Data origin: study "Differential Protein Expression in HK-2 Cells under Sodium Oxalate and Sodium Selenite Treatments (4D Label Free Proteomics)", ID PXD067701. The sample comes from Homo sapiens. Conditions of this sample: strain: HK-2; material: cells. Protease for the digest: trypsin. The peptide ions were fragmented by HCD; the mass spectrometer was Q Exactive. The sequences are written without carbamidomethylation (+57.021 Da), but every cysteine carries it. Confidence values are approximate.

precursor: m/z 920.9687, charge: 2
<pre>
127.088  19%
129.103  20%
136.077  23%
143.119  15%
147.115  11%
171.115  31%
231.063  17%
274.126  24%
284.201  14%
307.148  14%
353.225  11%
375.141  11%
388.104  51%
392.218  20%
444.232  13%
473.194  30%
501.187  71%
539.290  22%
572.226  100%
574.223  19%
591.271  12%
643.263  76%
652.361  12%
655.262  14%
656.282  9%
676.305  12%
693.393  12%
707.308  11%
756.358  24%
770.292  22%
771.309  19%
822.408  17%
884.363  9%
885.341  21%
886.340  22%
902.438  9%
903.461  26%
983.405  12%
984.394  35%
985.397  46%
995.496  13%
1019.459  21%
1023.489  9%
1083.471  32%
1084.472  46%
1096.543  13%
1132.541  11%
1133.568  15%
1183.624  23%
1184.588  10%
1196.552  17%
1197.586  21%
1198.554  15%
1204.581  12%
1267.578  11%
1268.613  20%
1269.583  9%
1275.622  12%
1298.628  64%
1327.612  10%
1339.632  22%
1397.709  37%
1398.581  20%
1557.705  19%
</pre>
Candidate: AVLCVDSTDDLLFTGSK (99%)
Calculated monoisotopic mass: 1839.8924 Da
Error: +16.5 ppm
Share of listed intensity explained: 21%
Cleavages seen: 10 of 16
Protein match: Kinesin-like protein KIF21A (KIF21A, Q7Z4S6)
Protein positions: 1349-1365
Observed mass: 1839.923 Da
Order not shown by the fragments: A1-V2, D6-S7, D9-L11, T14-S16
Peak identities:
<pre>
127.088  19% ?
129.103  20% y1-H2O
136.077  23% ?
143.119  15% a2
147.115  11% y1
171.115  31% b2
231.063  17% ?
274.126  24% ?
284.201  14% b3
307.148  14% ?
353.225  11% ?
375.141  11% ?
388.104  51% ?
392.218  20% y4
444.232  13% b4
473.194  30% ?
501.187  71% ?
539.290  22% y5
572.226  100% ?
574.223  19% ?
591.271  12% ?
643.263  76% ?
652.361  12% y6
655.262  14% ?
656.282  9% ?
676.305  12% ?
693.393  12% ?
707.308  11% ?
756.358  24% ?
770.292  22% ?
771.309  19% ?
822.408  17% ?
884.363  9% ?
885.341  21% ?
886.340  22% ?
902.438  9% ?
903.461  26% ?
983.405  12% ?
984.394  35% ?
985.397  46% ?
995.496  13% y9
1019.459  21% ?
1023.489  9% ?
1083.471  32% ?
1084.472  46% ?
1096.543  13% y10
1132.541  11% ?
1133.568  15% ?
1183.624  23% ?
1184.588  10% ?
1196.552  17% ?
1197.586  21% ?
1198.554  15% ?
1204.581  12% ?
1267.578  11% ?
1268.613  20% ?
1269.583  9% ?
1275.622  12% ?
1298.628  64% y12
1327.612  10% ?
1339.632  22% ?
1397.709  37% y13
1398.581  20% ?
1557.705  19% y14
</pre>